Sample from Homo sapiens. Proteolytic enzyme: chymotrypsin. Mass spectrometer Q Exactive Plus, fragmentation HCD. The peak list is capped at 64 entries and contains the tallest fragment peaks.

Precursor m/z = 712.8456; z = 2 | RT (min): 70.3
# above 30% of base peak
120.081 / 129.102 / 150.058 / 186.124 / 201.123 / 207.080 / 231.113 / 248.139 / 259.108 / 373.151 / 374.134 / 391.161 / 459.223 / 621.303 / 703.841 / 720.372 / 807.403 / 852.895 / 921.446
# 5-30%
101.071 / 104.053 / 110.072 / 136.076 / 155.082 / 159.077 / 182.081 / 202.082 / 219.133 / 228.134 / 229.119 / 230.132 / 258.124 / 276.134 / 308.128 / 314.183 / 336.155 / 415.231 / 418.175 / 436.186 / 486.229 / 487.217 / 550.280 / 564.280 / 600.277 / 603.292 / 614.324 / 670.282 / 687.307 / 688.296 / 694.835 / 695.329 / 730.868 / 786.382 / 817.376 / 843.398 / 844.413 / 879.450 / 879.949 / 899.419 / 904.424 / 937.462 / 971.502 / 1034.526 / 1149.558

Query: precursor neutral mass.
The m/z less the proton mass (1.00728), all multiplied by 2, is 1423.677 Da.

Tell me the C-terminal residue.
Methionine, written M.

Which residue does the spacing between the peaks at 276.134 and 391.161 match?
The observed gap, 115.027, agrees with the residue mass of aspartate (D), 115.027.

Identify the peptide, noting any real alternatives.
  QFDINSVGKQTGM	0.99

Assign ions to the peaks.
621.303 -> y6+ | 248.139 -> a2+ | 703.841 -> p-H2O++ | 921.446 -> y9+ | 391.161 -> b3+ | 373.151 -> b3-H2O+ | 374.134 -> b3-NH3+ | 807.403 -> y8+ | 150.058 -> y1+ | 120.081 -> imm. F | 207.080 -> y2+ | 201.123 -> int(DI-CO) | 186.124 -> int(GK) | 720.372 -> y7+ | 259.108 -> b2-NH3+ | 276.134 -> b2+ | 101.071 -> a1+ | 229.119 -> int(DI) | 1149.558 -> y11+ | 564.280 -> y5+ | 487.217 -> b4-NH3+ | 904.424 -> y9-NH3+ | 159.077 -> int(TG) | 228.134 -> int(IN) | 418.175 -> y4-H2O+ | 688.296 -> b6-NH3+ | 415.231 -> int(GKQT) | 104.053 -> imm. M | 436.186 -> y4+ | 600.277 -> b5-H2O+ | 687.307 -> b6-H2O+ | 786.382 -> b7-H2O+ | 550.280 -> b10-H2O++ | 603.292 -> y6-H2O+ | 843.398 -> b8-H2O+ | 308.128 -> y3+ | 258.124 -> b2-H2O+ | 1034.526 -> y10+ | 971.502 -> b9-H2O+ | 202.082 -> int(NS) | 314.183 -> int(GKQ)

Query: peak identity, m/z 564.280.
m/z 564.280: y5+, the last 5 residues (KQTGM), charge 1+.